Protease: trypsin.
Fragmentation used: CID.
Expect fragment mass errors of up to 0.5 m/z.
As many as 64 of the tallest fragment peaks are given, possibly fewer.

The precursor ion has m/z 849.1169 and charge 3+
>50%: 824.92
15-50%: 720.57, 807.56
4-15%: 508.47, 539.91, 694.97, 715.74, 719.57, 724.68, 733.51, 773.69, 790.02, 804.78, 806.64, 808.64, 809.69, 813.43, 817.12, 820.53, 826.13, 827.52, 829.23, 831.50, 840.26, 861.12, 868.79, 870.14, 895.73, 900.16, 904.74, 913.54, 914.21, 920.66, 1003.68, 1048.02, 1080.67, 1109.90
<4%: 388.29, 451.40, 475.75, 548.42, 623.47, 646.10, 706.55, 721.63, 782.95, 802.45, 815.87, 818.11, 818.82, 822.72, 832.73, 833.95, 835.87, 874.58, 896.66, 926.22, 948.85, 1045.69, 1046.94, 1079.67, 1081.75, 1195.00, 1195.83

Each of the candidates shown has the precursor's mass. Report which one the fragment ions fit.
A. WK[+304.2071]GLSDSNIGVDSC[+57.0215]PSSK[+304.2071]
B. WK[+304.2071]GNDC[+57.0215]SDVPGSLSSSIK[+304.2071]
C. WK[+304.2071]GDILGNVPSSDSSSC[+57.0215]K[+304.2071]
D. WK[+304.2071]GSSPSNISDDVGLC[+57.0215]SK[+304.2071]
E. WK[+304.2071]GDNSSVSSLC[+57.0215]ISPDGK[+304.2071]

The answer is WK[+304.2071]GDNSSVSSLC[+57.0215]ISPDGK[+304.2071], option E.

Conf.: 99%
Annotated peaks:
451.40	y1
508.47	y2
623.47	y3
720.57	y4
721.63	y4 isotope
773.69	b4-H2O
807.56	y5
808.64	y5 isotope
904.74	b14-H2O^2+
913.54	b14^2+
920.66	y6
1079.67	b7
1080.67	y7
1081.75	y7 isotope